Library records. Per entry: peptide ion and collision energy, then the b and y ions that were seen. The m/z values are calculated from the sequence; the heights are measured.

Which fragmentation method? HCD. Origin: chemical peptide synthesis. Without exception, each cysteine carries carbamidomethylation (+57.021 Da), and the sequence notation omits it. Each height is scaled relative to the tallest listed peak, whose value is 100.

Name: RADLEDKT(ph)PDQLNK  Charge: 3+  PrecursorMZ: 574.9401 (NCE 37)
147.113; I=52 = y_1
261.156; I=27 = y_2
343.172; I=32 = b_3
357.693; I=23 = y_6(2+)
374.240; I=5 = y_3
456.257; I=32 = b_4
502.298; I=15 = y_4
585.299; I=36 = b_5
611.261; I=5 = b_10(2+)
617.325; I=19 = y_5
700.326; I=76 = b_6
714.378; I=59 = y_6
828.421; I=100 = b_7

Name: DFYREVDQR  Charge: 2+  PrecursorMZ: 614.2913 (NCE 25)
175.119; I=2 = y_1
303.178; I=100 = y_2
517.273; I=1 = y_4
556.778; I=22 = y_8(2+)
646.315; I=1 = y_5
810.378; I=4 = b_6
925.405; I=77 = b_7
1053.464; I=2 = b_8

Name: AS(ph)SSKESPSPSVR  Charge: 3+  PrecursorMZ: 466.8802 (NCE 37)
175.119; I=16 = y_1
229.640; I=15 = y_4(2+)
239.043; I=2 = b_2
274.187; I=4 = y_2
321.682; I=3 = y_6(2+)
361.219; I=21 = y_3
458.272; I=100 = y_4
493.767; I=3 = y_9(2+)
537.283; I=1 = y_10(2+)
545.304; I=24 = y_5
642.357; I=45 = y_6
729.389; I=36 = y_7
858.432; I=28 = y_8
986.527; I=2 = y_9

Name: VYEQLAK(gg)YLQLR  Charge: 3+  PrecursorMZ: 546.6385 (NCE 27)
175.119; I=15 = y_1
263.139; I=44 = b_2
265.176; I=3 = y_4(2+)
288.203; I=22 = y_2
346.708; I=4 = y_5(2+)
392.182; I=10 = b_3
416.262; I=59 = y_3
467.777; I=27 = y_6(2+)
503.296; I=32 = y_7(2+)
520.240; I=12 = b_4
529.346; I=60 = y_4
559.838; I=20 = y_8(2+)
623.867; I=16 = y_9(2+)
633.324; I=13 = b_5
688.388; I=70 = y_10(2+)
692.409; I=100 = y_5
704.361; I=13 = b_6
769.920; I=77 = y_11(2+)
934.547; I=30 = y_6
946.499; I=7 = b_7
1005.584; I=34 = y_7
1109.563; I=3 = b_8
1118.668; I=20 = y_8

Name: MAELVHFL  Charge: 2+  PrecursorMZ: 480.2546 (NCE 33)
132.102; I=26 = y_1
203.085; I=51 = b_2
258.152; I=3 = y_4(2+)
279.170; I=18 = y_2
332.127; I=21 = b_3
341.173; I=9 = b_6(2+)
416.229; I=100 = y_3
445.212; I=6 = b_4
515.298; I=17 = y_4
628.382; I=20 = y_5
757.424; I=32 = y_6
828.461; I=49 = y_7

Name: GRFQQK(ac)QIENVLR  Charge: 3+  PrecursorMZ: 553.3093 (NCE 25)
175.119; I=13 = y_1
214.130; I=2 = b_2
245.132; I=2 = b_4(2+)
288.203; I=12 = y_2
309.161; I=3 = b_5(2+)
372.224; I=10 = y_6(2+)
387.271; I=5 = y_3
394.214; I=70 = b_6(2+)
458.243; I=59 = b_7(2+)
489.257; I=21 = b_4
501.314; I=35 = y_4
514.785; I=29 = b_8(2+)
521.306; I=14 = y_8(2+)
579.307; I=9 = b_9(2+)
585.336; I=4 = y_9(2+)
617.315; I=32 = b_5
630.357; I=100 = y_5
636.328; I=2 = b_10(2+)
685.862; I=6 = b_11(2+)
742.404; I=2 = b_12(2+)
743.441; I=75 = y_6
787.421; I=19 = b_6
871.500; I=49 = y_7
915.480; I=31 = b_7
1028.564; I=5 = b_8
1041.605; I=9 = y_8

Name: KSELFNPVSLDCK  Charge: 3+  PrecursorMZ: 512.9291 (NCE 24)
147.113; I=1 = y_1
303.168; I=1 = b_5(2+)
307.143; I=11 = y_2
311.647; I=2 = y_5(2+)
360.190; I=11 = b_6(2+)
408.716; I=11 = b_7(2+)
409.707; I=20 = y_7(2+)
422.170; I=9 = y_3
458.261; I=7 = b_4
466.729; I=2 = y_8(2+)
501.766; I=2 = b_9(2+)
535.254; I=7 = y_4
605.329; I=10 = b_5
622.286; I=100 = y_5
719.372; I=67 = b_6
721.355; I=7 = y_6
818.408; I=8 = y_7
915.493; I=1 = b_8

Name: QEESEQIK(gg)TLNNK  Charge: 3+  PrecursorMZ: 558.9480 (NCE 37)
147.113; I=33 = y_1
258.108; I=23 = b_2
261.156; I=48 = y_2
375.199; I=57 = y_3
416.238; I=11 = y_6(2+)
474.183; I=10 = b_4
488.283; I=39 = y_4
589.330; I=100 = y_5
831.468; I=44 = y_6
944.552; I=12 = y_7

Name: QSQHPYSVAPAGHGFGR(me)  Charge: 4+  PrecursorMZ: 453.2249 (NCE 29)
189.135; I=2 = y_1
216.098; I=1 = b_2
246.156; I=2 = y_2
271.477; I=16 = y_8(3+)
294.156; I=18 = y_5(2+)
295.156; I=2 = y_9(3+)
322.667; I=14 = y_6(2+)
358.185; I=16 = y_7(2+)
393.224; I=5 = y_3
406.712; I=100 = y_8(2+)
442.230; I=40 = y_9(2+)
443.895; I=14 = y_13(3+)
450.246; I=37 = y_4
481.215; I=3 = b_4
489.581; I=2 = y_14(3+)
491.764; I=3 = y_10(2+)
535.281; I=13 = y_11(2+)
561.278; I=3 = y_16(3+)
587.305; I=7 = y_5
616.812; I=6 = y_12(2+)
644.326; I=17 = y_6
665.339; I=5 = y_13(2+)
715.363; I=14 = y_7
812.416; I=20 = y_8
883.453; I=6 = y_9
1069.554; I=2 = y_11

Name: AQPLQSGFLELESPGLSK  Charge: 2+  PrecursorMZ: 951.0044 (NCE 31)
147.113; I=7 = y_1
200.103; I=49 = b_2
234.145; I=20 = y_2
297.156; I=11 = b_3
347.229; I=6 = y_3
404.250; I=5 = y_4
410.240; I=10 = b_4
501.303; I=98 = y_5
538.298; I=7 = b_5
588.335; I=67 = y_6
625.330; I=3 = b_6
717.378; I=25 = y_7
746.388; I=13 = y_14(2+)
802.930; I=5 = y_15(2+)
829.420; I=5 = b_8
830.462; I=36 = y_8
851.457; I=100 = y_16(2+)
959.504; I=43 = y_9
1072.589; I=43 = y_10
1184.631; I=3 = b_11
1219.657; I=23 = y_11
1276.678; I=40 = y_12
1363.710; I=79 = y_13
1491.769; I=31 = y_14
1604.853; I=7 = y_15
1701.906; I=35 = y_16